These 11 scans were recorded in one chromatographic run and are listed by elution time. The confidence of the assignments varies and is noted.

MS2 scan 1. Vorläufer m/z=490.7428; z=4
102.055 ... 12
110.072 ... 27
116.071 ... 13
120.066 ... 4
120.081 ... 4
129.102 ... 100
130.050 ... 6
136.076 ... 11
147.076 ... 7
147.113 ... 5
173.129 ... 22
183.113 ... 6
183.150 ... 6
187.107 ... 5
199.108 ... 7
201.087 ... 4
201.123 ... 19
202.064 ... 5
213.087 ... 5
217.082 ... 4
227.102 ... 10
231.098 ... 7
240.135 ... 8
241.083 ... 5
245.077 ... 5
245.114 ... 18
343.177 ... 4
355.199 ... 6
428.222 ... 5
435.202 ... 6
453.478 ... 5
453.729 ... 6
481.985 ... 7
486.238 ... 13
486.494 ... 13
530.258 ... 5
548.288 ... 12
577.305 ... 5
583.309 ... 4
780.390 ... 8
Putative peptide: EELKKEQDTSSHLERM 90%
Mods: none; Formula: C80H134N24O31S; Calculated monoisotopic mass: 1958.9368 Da; Bonds covered: 4 of 15; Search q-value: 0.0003; Order taken from the database: E1-L3, K4-S11, E14-M16
Fragment annotation: 435.20 = y3; 548.29 = y4; 343.18 = y5(2+); 530.26 = y13(3+); 241.08 = b2-H2O; 102.06 = a1; 231.10 = a2; 486.24 = precursor-H2O(4+); 486.49 = precursor-NH3(4+); 110.07 = imm(H)

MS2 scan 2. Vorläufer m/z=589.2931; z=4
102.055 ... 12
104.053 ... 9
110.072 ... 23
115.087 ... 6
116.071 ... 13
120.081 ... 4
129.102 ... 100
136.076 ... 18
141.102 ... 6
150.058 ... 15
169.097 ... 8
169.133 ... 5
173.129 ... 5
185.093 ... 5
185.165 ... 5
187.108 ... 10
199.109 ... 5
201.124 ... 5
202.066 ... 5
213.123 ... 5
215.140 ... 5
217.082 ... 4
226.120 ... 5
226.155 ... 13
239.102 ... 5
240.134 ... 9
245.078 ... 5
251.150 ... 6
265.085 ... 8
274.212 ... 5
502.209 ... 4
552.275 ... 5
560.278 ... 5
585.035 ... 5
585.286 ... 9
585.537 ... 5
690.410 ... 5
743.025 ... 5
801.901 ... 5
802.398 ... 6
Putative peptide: KEEDIHPRNPPKYDKIEDM 90%
Mods: none; Formula: C102H160N28O34S; Calculated monoisotopic mass: 2353.1372 Da; Bonds covered: 4 of 18; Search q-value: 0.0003; Order taken from the database: K1-H6, P7-N9, P10-E17
Fragment annotation: 150.06 = y1; 265.09 = y2; 801.90 = y13(2+); 560.28 = b9(2+); 240.13 = b2-H2O; 185.09 = b3-H2O(2+); 585.04 = precursor-NH3(4+); 102.06 = imm(E); 104.05 = imm(M); 110.07 = imm(H); 136.08 = imm(Y); 585.29 = precursor-NH3(4+)+i; 585.54 = precursor-NH3(4+)+2i; 802.40 = y13(2+)+i

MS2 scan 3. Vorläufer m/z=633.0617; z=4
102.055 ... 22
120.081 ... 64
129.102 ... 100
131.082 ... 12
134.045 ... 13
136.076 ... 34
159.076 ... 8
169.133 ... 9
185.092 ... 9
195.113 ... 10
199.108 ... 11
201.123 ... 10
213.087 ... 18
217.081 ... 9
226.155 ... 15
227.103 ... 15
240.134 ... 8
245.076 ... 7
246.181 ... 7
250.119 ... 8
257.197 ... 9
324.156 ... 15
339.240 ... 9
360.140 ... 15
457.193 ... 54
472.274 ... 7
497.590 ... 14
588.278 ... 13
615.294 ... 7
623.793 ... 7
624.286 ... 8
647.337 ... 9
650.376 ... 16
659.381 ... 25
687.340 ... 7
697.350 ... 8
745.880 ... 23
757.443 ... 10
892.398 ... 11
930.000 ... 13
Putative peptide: NYKVEEEFPDLSKHNNHMAKV 60%; alternatively something unlisted 40%
Fragment annotation: 246.18 = y2; 697.35 = y12(2+); 745.88 = y13(2+); 497.59 = y13(3+); 892.40 = b7; 250.12 = a2; 102.06 = imm(E); 120.08 = imm(F); 136.08 = imm(Y)

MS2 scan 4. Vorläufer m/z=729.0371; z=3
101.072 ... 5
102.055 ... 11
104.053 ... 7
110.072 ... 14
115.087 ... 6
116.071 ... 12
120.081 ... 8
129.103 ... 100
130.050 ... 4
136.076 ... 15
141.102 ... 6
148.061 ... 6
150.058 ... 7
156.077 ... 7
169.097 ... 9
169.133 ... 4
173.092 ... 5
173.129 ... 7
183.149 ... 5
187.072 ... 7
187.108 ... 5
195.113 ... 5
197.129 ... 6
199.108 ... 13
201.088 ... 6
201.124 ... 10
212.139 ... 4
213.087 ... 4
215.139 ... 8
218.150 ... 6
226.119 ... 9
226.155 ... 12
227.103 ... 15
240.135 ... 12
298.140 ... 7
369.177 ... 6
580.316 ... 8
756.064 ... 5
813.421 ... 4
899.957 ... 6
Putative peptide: KEEPAEAVGDWRKNIEDKA 60%; alternatively something unlisted 40%
Fragment annotation: 218.15 = y2; 580.32 = y9(2+); 899.96 = y16(2+); 201.12 = y2-NH3; 240.14 = b2-H2O; 369.18 = b3-H2O; 102.06 = imm(E)

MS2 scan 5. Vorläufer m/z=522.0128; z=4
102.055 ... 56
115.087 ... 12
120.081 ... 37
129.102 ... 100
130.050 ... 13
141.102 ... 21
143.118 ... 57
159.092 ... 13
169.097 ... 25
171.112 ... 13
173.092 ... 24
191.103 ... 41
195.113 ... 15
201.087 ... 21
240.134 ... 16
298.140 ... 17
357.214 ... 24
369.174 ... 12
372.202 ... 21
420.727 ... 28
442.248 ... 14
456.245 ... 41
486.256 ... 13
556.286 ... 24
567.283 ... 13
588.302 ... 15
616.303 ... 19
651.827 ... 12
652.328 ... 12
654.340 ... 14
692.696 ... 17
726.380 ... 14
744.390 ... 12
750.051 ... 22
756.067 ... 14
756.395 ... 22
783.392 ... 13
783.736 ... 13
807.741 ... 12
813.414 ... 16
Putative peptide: VKEEPAEAVGDWRKNIED 90%
Mods: none; Formula: C90H141N25O32; Calculated monoisotopic mass: 2084.0174 Da; Bonds covered: 5 of 17; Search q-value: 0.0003; Order taken from the database: V1-E3, P5-A6, V9-D18
Fragment annotation: 616.30 = y10(2+); 651.83 = y11(2+); 357.21 = b3; 486.26 = b4; 654.34 = b6; 783.39 = b7; 756.40 = y6-H2O; 102.06 = imm(E); 159.09 = imm(W); 652.33 = y11(2+)+i

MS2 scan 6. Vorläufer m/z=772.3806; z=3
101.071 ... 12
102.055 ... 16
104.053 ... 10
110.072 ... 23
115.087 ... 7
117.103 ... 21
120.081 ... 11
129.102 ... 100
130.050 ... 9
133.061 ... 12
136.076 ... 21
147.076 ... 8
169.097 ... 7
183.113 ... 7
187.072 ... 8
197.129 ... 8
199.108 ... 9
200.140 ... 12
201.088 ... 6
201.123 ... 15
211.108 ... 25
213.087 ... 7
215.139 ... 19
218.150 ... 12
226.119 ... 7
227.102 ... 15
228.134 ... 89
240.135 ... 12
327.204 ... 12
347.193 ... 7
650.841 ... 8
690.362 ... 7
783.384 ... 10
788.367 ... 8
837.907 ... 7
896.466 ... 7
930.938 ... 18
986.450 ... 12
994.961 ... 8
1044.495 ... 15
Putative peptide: VQVQGEVEDSVQEARNAEEKA 90%
Mods: none; Formula: C94H155N29O39; Calculated monoisotopic mass: 2314.1037 Da; Bonds covered: 7 of 20; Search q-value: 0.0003; Order taken from the database: V1-Q2, G5-E6, E8-E18, K20-A21
Fragment annotation: 218.15 = y2; 347.19 = y3; 788.37 = y14(2+); 837.91 = y15(2+); 930.94 = y17(2+); 994.96 = y18(2+); 1044.50 = y19(2+); 228.13 = b2; 327.20 = b3; 201.12 = y2-NH3; 986.45 = y18-NH3(2+); 211.11 = b2-NH3; 200.14 = a2; 101.07 = imm(Q); 102.06 = imm(E)

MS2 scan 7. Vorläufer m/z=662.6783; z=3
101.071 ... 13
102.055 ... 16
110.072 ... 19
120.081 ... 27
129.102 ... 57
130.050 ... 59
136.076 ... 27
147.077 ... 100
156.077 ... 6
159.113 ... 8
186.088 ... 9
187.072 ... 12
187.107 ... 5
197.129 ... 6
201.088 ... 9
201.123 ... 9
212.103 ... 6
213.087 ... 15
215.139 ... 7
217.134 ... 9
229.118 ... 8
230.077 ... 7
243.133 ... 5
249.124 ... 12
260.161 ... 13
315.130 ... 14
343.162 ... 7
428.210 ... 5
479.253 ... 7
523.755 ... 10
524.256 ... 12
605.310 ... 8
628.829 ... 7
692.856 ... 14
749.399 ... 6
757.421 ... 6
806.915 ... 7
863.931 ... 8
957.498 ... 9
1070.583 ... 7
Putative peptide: KKQADSVAELGEQIDNLQ 99%
Mods: none; Formula: C83H140N24O32; Calculated monoisotopic mass: 1985.0065 Da; Bonds covered: 10 of 17; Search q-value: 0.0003; Order taken from the database: Q3-V7, A8-E9, G11-E12
Fragment annotation: 147.08 = y1; 260.16 = y2; 129.10 = b2(2+); 757.42 = b7; 957.50 = b9; 479.25 = b9(2+); 1070.58 = b10; 628.83 = b12(2+); 692.86 = b13(2+); 749.40 = b14(2+); 806.92 = b15(2+); 863.93 = b16(2+); 130.05 = y1-NH3; 243.13 = y2-NH3; 159.11 = SV-CO internal; 187.07 = AD internal; 187.11 = SV internal; 201.09 = AE internal; 201.12 = ID-CO internal; 229.12 = ID internal; 230.08 = DN internal; 315.13 = QAD internal; 343.16 = IDN internal; 101.07 = imm(Q); 102.06 = imm(E)

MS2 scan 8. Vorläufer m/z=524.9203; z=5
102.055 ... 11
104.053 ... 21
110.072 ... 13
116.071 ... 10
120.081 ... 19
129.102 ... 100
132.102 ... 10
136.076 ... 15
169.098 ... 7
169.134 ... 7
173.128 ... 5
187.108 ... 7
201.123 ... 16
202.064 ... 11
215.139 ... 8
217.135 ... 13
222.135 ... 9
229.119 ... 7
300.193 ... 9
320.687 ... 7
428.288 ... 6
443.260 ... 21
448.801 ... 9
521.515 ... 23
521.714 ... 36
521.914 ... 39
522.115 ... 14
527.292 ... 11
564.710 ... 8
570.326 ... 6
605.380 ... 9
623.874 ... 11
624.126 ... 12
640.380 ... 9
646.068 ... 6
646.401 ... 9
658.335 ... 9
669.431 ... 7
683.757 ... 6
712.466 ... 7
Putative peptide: KADKEIEDLKIKVVDLAGVKKPAL 90%
Mods: none; Formula: C119H210N30O35; Calculated monoisotopic mass: 2619.5575 Da; Bonds covered: 11 of 23; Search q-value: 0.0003; Order taken from the database: K1-K4, E7-D8, L9-I11, V13-D15, L16-A17, G18-K20, P22-A23
Fragment annotation: 132.10 = y1; 300.19 = y3; 428.29 = y4; 712.47 = y7; 448.80 = y9(2+); 605.38 = y12(2+); 669.43 = y13(2+); 564.71 = y16(3+); 646.07 = y18(3+); 683.76 = y19(3+); 443.26 = b4; 222.14 = b4(2+); 521.52 = precursor-NH3(5+); 102.06 = imm(E); 521.71 = precursor-NH3(5+)+i; 521.91 = precursor-NH3(5+)+2i; 522.12 = precursor-NH3(5+)+3i; 646.40 = y18(3+)+i

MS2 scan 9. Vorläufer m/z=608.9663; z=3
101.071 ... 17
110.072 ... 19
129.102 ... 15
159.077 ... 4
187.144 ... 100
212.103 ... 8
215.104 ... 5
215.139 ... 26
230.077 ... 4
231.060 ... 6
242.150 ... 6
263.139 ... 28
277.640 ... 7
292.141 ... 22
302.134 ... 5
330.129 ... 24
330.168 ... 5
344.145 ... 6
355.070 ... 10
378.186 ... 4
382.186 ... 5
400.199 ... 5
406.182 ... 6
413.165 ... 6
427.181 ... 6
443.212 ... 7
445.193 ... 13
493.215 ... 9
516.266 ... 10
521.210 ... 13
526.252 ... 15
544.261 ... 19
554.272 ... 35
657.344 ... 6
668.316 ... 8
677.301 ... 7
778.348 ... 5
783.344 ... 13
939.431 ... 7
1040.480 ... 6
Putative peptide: TLDDVIQTGVDNPGHPF 99%
Mods: none; Formula: C80H121N21O28; Calculated monoisotopic mass: 1823.8690 Da; Bonds covered: 12 of 16; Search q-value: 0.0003; Order taken from the database: T1-L2, G9-V10, P13-G14, P16-F17
Fragment annotation: 263.14 = y2; 400.20 = y3; 554.27 = y5; 277.64 = y5(2+); 668.32 = y6; 783.34 = y7; 939.43 = y9; 1040.48 = y10; 215.14 = b2; 330.17 = b3; 445.19 = b4; 544.26 = b5; 657.34 = b6; 382.19 = y3-H2O; 427.18 = b4-H2O; 526.25 = b5-H2O; 187.14 = a2; 516.27 = a5; 159.08 = TG internal; 212.10 = NP internal; 215.10 = DV internal; 230.08 = DN internal; 231.06 = DD internal; 242.15 = IQ internal; 292.14 = PGH internal; 330.13 = DDV internal; 344.15 = LDD internal; 406.18 = NPGH internal; 443.21 = LDDV internal; 101.07 = imm(Q); 110.07 = imm(H)

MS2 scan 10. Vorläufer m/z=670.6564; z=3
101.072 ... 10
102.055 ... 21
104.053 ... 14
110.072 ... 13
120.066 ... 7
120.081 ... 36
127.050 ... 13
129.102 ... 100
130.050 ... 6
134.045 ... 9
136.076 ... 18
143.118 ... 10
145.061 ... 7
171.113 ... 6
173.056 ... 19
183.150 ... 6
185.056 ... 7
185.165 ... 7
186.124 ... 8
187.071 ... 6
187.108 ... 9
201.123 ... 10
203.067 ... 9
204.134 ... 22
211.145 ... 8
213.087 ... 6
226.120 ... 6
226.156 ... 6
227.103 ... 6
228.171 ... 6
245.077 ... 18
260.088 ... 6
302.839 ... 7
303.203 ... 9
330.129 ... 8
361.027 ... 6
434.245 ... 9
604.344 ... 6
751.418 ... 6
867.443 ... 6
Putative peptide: GDSDGDGKIGIDEFAVMVKG 90%
Mods: none; Formula: C85H136N22O32S; Calculated monoisotopic mass: 2008.9412 Da; Bonds covered: 7 of 19; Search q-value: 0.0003; Order taken from the database: G1-D2, D4-E13, A15-V16, K19-G20
Fragment annotation: 204.13 = y2; 303.20 = y3; 434.25 = y4; 604.34 = y6; 751.42 = y7; 173.06 = b2; 260.09 = b3; 186.12 = y2-H2O; 187.11 = y2-NH3; 145.06 = a2; 102.06 = imm(E); 104.05 = imm(M); 120.08 = imm(F)

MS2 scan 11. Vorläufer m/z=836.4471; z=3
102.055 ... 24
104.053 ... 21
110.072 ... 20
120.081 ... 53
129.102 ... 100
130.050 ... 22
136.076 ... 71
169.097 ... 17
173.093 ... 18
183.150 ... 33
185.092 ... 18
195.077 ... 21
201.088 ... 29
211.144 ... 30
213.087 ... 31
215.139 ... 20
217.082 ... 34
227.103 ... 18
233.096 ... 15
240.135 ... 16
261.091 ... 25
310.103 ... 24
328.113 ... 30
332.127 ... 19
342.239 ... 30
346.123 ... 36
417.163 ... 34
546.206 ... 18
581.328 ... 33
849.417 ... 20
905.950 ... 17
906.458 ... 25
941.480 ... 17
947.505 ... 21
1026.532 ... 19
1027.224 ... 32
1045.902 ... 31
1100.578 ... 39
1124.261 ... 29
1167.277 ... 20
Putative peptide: KAEPTPGKMQGSLEDQIVAANPLL 60%; alternatively something unlisted 40%
Fragment annotation: 342.24 = y3; 849.42 = b16(2+); 905.95 = b17(2+); 1026.53 = b20(2+); 581.33 = y6-NH3; 102.06 = imm(E); 104.05 = imm(M); 906.46 = b17(2+)+i

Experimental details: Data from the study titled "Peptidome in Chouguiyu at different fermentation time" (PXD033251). Species sampled: Siniperca chuatsi. The study profiles the peptidome of Chouguiyu, a traditional fermented mandarin fish, after 0, 4 and 8 days of fermentation, with three samples per time point. It aims to identify ACE inhibitory peptides, their precursor proteins, and the microbes whose proteases may form them. Fish homogenised in 0.01 M HCl, ethanol precipitation of protein, desalting, lyophilisation, Oasis HLB and MCX cleanup; Easy-nLC 1200 C18 90 min gradient, Q Exactive HF-X positive mode, m/z 350-1500, data-dependent top-20 MS/MS. Conditions of this sample: material: fermented fish (Chouguiyu); treatment: spontaneous fermentation; time: 8 days fermentation; extract: peptide extract (0.01 M HCl, ethanol deproteinised). Was there a digestion step? No, the peptides were measured without protease treatment. Peptide fragmentation: HCD.